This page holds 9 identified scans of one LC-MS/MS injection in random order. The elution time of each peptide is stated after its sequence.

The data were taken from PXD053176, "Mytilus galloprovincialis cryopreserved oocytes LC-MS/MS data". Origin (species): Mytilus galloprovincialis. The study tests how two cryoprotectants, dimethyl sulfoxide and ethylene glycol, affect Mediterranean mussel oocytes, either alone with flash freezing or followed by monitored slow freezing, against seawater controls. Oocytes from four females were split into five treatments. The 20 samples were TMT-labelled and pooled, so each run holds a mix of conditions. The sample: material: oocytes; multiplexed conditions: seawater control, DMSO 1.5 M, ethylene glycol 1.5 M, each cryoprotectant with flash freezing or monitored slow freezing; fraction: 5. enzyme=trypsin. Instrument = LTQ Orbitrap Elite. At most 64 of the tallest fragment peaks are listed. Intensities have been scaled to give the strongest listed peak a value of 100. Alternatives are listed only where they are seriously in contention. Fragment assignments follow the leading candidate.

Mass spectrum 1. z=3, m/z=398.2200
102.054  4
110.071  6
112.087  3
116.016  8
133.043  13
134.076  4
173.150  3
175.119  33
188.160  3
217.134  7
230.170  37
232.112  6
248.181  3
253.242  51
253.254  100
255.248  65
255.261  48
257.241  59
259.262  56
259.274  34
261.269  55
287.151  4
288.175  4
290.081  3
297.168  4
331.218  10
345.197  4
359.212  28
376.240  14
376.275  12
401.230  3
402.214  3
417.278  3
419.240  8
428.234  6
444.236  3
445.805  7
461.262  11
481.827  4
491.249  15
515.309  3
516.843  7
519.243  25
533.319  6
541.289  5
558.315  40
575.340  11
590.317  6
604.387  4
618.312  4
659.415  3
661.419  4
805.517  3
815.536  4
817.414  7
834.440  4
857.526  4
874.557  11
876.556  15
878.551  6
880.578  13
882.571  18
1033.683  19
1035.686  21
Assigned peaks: 175.12 = y1 +R, 331.22 = y2 +R, 575.34 = y4 +PF, 288.18 = y4++, 834.44 = y6 +C[+57.0215]V, 359.21 = b1 +[+229.1629]-E, 519.24 = b2 +C[+57.0215], 618.31 = b3 +V, 461.26 = y3-NH3, 558.32 = y4-NH3, 817.41 = y6-NH3, 491.25 = a2, 590.32 = a3, 401.23 = internal-PFR, 102.05 = immonium E, 112.09 = immonium R-NH3, 133.04 = immonium C(cam), 230.17 = whole tag
Peptide call: [+229.1629]-EC[+57.0215]VPFRR
Certainty: good, 95%
Retention time: 63.0 min

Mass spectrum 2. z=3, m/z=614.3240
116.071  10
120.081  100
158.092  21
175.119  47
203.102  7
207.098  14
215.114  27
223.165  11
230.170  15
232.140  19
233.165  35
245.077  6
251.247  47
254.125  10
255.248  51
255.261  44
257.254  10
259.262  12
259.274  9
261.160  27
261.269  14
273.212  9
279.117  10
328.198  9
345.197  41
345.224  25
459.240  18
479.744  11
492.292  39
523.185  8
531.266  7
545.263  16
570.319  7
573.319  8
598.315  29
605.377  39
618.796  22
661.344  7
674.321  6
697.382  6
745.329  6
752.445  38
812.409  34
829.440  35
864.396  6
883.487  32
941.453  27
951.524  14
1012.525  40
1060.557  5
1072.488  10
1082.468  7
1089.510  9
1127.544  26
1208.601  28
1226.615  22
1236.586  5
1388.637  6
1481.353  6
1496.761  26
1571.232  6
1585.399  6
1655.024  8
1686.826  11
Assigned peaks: 175.12 = y1 +R, 232.14 = y2 +G, 345.22 = y3 +L, 492.29 = y4 +F, 605.38 = y5 +L, 752.45 = y6 +F, 883.49 = y7 +M, 1012.53 = y8 +E, 1226.62 = y10 +VD, 345.20 = b1 +[+229.1629]-D, 459.24 = b2 +N, 829.44 = b5 +RVD, 479.74 = b6++ +E, 1089.51 = b7 +M, 545.26 = b7++, 1236.59 = b8 +F, 618.80 = b8++, 158.09 = y1-NH3, 215.11 = y2-NH3, 328.20 = y3-NH3, 598.32 = b3-NH3, 697.38 = b4-NH3, 812.41 = b5-NH3, 941.45 = b6-NH3, 1072.49 = b7-NH3, 233.17 = internal-FL-CO, 245.08 = internal-DE, 261.16 = internal-FL, 279.12 = internal-MF, 523.19 = internal-DEMF, 120.08 = immonium F, 230.17 = whole tag
Peptide call: [+229.1629]-DNRVDEMFLFLGR
Certainty: firm, 99%
Retention time: 155.2 min

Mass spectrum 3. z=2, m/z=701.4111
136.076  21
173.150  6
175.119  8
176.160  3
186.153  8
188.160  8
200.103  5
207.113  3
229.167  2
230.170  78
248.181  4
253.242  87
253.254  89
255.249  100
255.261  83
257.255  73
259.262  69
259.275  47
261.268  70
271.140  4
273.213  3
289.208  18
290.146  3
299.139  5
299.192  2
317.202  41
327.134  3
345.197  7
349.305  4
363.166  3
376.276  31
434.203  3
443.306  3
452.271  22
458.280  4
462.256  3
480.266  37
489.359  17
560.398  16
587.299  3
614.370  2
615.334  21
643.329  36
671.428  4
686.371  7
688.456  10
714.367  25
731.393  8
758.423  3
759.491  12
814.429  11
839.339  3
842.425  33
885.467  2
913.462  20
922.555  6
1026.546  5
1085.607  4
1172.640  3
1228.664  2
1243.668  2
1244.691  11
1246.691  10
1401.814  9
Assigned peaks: 376.28 = y1 +K[+229.1629], 489.36 = y2 +I, 560.40 = y3 +A, 688.46 = y4 +Q, 759.49 = y5 +A, 922.56 = y6 +Y, 317.20 = b1 +[+229.1629]-S, 480.27 = b2 +Y, 643.33 = b3 +Y, 714.37 = b4 +A, 842.43 = b5 +Q, 913.46 = b6 +A, 1026.55 = b7 +I, 671.43 = y4-NH3, 462.26 = b2-H2O, 289.21 = a1, 452.27 = a2, 615.33 = a3, 686.37 = a4, 814.43 = a5, 885.47 = a6, 1401.81 = precursor, 271.14 = internal-AQA, 363.17 = internal-YAQ, 434.20 = internal-YAQA, 136.08 = immonium Y, 230.17 = whole tag
Peptide call: [+229.1629]-SYYAQAIK[+229.1629]
Certainty: firm, 99%
Retention time: 93.8 min

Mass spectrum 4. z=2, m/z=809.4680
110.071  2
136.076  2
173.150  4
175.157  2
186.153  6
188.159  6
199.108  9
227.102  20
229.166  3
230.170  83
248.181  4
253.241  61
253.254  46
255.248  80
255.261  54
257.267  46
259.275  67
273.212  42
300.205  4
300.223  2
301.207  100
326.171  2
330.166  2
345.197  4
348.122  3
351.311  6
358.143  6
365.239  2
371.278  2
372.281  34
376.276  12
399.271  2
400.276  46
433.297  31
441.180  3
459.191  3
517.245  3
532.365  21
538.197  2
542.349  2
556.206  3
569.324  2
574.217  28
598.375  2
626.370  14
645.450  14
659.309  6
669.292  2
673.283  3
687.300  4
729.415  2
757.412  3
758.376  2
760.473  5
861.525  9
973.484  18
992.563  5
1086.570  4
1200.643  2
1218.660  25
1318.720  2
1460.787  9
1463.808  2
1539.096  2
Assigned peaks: 376.28 = y1 +K[+229.1629], 433.30 = y2 +G, 532.37 = y3 +V, 645.45 = y4 +I, 760.47 = y5 +D, 861.53 = y6 +T, 992.56 = y7 +M, 1218.66 = y9 +PE, 301.21 = b1 +[+229.1629]-A, 400.28 = b2 +V, 626.37 = b4 +PE, 757.41 = b5 +M, 973.48 = b7 +TD, 1086.57 = b8 +I, 1200.64 = y9-H2O, 273.21 = a1, 372.28 = a2, 598.38 = a4, 729.42 = a5, 326.17 = internal-VPE, 330.17 = internal-TDI, 348.12 = internal-MTD, 358.14 = internal-PEM, 459.19 = internal-PEMT, 574.22 = internal-PEMTD, 687.30 = internal-PEMTDI, 230.17 = whole tag
Peptide call: [+229.1629]-AVPEMTDIVGK[+229.1629]
Certainty: firm, 99%
Retention time: 127.7 min

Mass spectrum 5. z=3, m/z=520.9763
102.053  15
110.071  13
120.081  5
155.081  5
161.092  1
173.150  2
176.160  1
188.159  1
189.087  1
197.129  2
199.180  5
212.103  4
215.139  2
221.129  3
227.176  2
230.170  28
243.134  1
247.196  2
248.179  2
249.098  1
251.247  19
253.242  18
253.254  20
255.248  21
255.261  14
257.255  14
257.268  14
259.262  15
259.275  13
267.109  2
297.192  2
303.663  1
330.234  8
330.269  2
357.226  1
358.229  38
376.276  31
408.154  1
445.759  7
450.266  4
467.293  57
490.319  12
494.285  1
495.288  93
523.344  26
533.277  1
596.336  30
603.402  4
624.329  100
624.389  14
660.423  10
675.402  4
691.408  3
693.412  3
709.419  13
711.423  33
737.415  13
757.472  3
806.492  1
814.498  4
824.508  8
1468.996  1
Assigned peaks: 376.28 = y1 +K[+229.1629], 523.34 = y2 +F, 624.39 = y3 +T, 711.42 = y4 +S, 824.51 = y5 +I, 358.23 = b1 +[+229.1629]-Q, 495.29 = b2 +H, 624.33 = b3 +E, 737.42 = b4 +I, 693.41 = y4-H2O, 806.49 = y5-H2O, 303.66 = b3-H2O++, 330.23 = a1, 467.29 = a2, 596.34 = a3, 709.42 = a4, 161.09 = internal-ST-CO, 189.09 = internal-ST, 199.18 = internal-II-CO, 215.14 = internal-EI-CO, 227.18 = internal-II, 243.13 = internal-EI, 249.10 = internal-HE-H2O, 267.11 = internal-HE, 110.07 = immonium H, 120.08 = immonium F, 230.17 = whole tag
Peptide call: [+229.1629]-QHEIISTFK[+229.1629]
Certainty: firm, 99%
Retention time: 88.9 min

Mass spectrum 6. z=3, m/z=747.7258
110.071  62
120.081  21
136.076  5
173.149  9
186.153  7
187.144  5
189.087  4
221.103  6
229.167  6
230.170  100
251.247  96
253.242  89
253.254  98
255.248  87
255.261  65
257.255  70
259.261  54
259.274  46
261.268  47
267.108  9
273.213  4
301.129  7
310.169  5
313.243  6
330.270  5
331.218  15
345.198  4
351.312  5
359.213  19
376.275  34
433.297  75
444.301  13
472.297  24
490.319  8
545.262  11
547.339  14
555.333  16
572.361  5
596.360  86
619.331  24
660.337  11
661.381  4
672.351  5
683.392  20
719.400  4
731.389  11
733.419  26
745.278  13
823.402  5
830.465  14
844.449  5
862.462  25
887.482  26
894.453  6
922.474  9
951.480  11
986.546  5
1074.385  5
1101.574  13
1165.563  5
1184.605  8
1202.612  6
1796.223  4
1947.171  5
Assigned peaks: 376.28 = y1 +K[+229.1629], 433.30 = y2 +G, 596.36 = y3 +Y, 733.42 = y4 +H, 862.46 = y5 +E, 359.21 = b1 +[+229.1629]-E, 472.30 = b2 +L, 619.33 = b3 +M[+15.9949], 894.45 = b5 +QF, 951.48 = b6 +G, 823.40 = b12++, 844.45 = y5-H2O, 555.33 = b3-CH4SO, 683.39 = b4-CH4SO, 830.47 = b5-CH4SO, 887.48 = b6-CH4SO, 986.55 = b7-CH4SO, 1101.57 = b8-CH4SO, 331.22 = a1, 444.30 = a2, 110.07 = immonium H, 120.08 = immonium F, 136.08 = immonium Y, 230.17 = whole tag
Peptide call: [+229.1629]-ELM[+15.9949]QFGVDTIEHYGK[+229.1629]
Certainty: firm, 99%
Retention time: 129.8 min

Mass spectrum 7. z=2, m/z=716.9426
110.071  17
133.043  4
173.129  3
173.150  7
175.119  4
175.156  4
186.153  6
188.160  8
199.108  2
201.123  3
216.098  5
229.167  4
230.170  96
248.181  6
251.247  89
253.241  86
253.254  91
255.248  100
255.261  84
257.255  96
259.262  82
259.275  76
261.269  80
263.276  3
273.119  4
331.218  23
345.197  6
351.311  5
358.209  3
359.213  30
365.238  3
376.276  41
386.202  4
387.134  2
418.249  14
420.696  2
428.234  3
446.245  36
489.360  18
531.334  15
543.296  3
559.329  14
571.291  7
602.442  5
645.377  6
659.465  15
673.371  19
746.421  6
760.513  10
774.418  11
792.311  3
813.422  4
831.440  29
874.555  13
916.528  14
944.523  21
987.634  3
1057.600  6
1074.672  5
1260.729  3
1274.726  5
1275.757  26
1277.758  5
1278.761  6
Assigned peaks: 376.28 = y1 +K[+229.1629], 489.36 = y2 +I, 602.44 = y3 +L, 659.47 = y4 +G, 760.51 = y5 +T, 874.56 = y6 +N, 987.63 = y7 +I, 1074.67 = y8 +S, 359.21 = b1 +[+229.1629]-E, 446.25 = b2 +S, 559.33 = b3 +I, 673.37 = b4 +N, 774.42 = b5 +T, 831.44 = b6 +G, 944.52 = b7 +L, 1057.60 = b8 +I, 428.23 = b2-H2O, 813.42 = b6-H2O, 331.22 = a1, 418.25 = a2, 531.33 = a3, 645.38 = a4, 746.42 = a5, 916.53 = a7, 273.12 = internal-NTG, 386.20 = internal-INTG, 230.17 = whole tag
Peptide call: [+229.1629]-ESINTGLIK[+229.1629]
Certainty: firm, 99%
Retention time: 105.4 min

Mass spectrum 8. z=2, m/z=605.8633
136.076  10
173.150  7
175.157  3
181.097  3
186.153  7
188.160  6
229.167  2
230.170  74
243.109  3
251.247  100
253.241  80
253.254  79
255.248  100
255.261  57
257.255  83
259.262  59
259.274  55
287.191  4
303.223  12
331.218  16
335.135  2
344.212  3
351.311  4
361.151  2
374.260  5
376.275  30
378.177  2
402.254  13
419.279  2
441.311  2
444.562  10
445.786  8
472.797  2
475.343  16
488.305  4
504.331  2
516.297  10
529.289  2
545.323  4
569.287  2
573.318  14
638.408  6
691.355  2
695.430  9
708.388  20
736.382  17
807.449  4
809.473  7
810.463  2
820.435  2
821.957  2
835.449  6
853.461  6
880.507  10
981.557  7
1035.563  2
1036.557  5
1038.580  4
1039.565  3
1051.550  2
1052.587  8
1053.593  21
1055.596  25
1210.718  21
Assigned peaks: 376.28 = y1 +K[+229.1629], 475.34 = y2 +V, 638.41 = y3 +Y, 695.43 = y4 +G, 809.47 = y5 +N, 880.51 = y6 +A, 331.22 = b1 +[+229.1629]-T, 402.25 = b2 +A, 516.30 = b3 +N, 573.32 = b4 +G, 736.38 = b5 +Y, 835.45 = b6 +V, 303.22 = a1, 374.26 = a2, 488.31 = a3, 545.32 = a4, 708.39 = a5, 1210.72 = precursor, 136.08 = immonium Y, 230.17 = whole tag
Peptide call: [+229.1629]-TANGYVK[+229.1629]
Certainty: firm, 99%
Retention time: 69.3 min

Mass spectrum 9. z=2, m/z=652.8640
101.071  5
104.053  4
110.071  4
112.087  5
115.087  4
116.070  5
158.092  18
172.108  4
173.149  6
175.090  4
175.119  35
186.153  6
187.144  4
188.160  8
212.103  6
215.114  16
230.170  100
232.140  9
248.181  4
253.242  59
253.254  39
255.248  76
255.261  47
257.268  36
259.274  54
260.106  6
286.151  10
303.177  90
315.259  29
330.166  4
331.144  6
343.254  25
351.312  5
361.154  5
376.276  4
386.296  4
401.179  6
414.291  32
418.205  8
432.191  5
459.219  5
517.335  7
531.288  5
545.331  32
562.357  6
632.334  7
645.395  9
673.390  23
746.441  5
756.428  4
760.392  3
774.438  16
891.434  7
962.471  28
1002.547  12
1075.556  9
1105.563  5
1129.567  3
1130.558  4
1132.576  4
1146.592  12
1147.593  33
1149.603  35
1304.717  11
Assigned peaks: 175.12 = y1 +R, 232.14 = y2 +G, 303.18 = y3 +A, 418.21 = y4 +D, 531.29 = y5 +L, 632.33 = y6 +T, 760.39 = y7 +Q, 891.43 = y8 +M, 962.47 = y9 +A, 343.25 = b1 +[+229.1629]-I, 414.29 = b2 +A, 545.33 = b3 +M, 673.39 = b4 +Q, 774.44 = b5 +T, 1002.55 = b7 +LD, 158.09 = y1-NH3, 215.11 = y2-NH3, 286.15 = y3-NH3, 401.18 = y4-NH3, 756.43 = b5-H2O, 315.26 = a1, 386.30 = a2, 517.34 = a3, 645.40 = a4, 746.44 = a5, 1304.72 = precursor, 330.17 = internal-TLD, 331.14 = internal-AMQ, 361.15 = internal-MQT, 432.19 = internal-AMQT, 101.07 = immonium Q, 104.05 = immonium M, 112.09 = immonium R-NH3, 230.17 = whole tag
Peptide call: [+229.1629]-IAMQTLDAGR
Certainty: firm, 99%
Retention time: 101.6 min